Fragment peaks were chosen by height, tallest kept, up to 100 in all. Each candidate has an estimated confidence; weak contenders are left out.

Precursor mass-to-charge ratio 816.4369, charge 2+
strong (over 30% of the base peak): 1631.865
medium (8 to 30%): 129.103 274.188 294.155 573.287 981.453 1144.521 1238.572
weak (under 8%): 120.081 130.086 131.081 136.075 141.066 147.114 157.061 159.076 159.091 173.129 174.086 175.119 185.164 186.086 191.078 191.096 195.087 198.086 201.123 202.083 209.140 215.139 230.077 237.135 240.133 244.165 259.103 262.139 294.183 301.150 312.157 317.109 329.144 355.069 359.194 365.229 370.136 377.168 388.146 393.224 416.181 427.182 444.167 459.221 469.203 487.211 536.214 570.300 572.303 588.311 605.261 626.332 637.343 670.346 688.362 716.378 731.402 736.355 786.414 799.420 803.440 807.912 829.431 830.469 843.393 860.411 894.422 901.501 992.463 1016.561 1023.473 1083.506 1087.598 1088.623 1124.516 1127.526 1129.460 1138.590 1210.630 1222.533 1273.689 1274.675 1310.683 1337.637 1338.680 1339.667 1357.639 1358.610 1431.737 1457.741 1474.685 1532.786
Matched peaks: 147.114 is y1; 294.183 is y2; 803.440 is y7; 1016.561 is y9; 1087.598 is y10; 1273.689 is y11; 637.343 is y11^2+; 1431.737 is y13; 716.378 is y13^2+; 1532.786 is y14; 201.123 is b2; 359.194 is b4; 829.431 is b8; 570.300 is b11^2+; 1210.630 is b12; 1338.680 is b13; 129.103 is y1-18; 130.086 is y1-17; 786.414 is y7-17; 240.133 is b3-18; 173.129 is a2; 807.912 is precursor-17^2+; 1631.865 is precursor; 120.081 is F immonium; 159.091 is W immonium
Proposed peptide: VTGTWAGRPVNAQFK
Match probability: 99%
Elemental formula: C74H114N22O20
Monoisotopic mass: 1630.8580 Da
Backbone bonds with an ion: 10 of 14
Taxon: Streptomyces rimosus
Neutral mass: 1630.859 Da
Order taken from the database: G3-T4, G7-R8, P9-N11

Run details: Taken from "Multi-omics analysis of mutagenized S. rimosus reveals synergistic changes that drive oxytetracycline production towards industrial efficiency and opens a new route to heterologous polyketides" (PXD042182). Source species: Streptomyces rimosus subsp. rimosus. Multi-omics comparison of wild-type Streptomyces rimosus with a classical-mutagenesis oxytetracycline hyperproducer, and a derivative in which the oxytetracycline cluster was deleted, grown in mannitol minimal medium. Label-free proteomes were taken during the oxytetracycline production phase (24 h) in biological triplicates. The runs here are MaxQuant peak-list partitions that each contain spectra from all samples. Sample details: material: cells. The protein sample was treated with trypsin for digestion. The instrument in this experiment was Q Exactive HF. Multiply charged fragments may be listed at their singly charged m/z, since the data were charge-deconvoluted.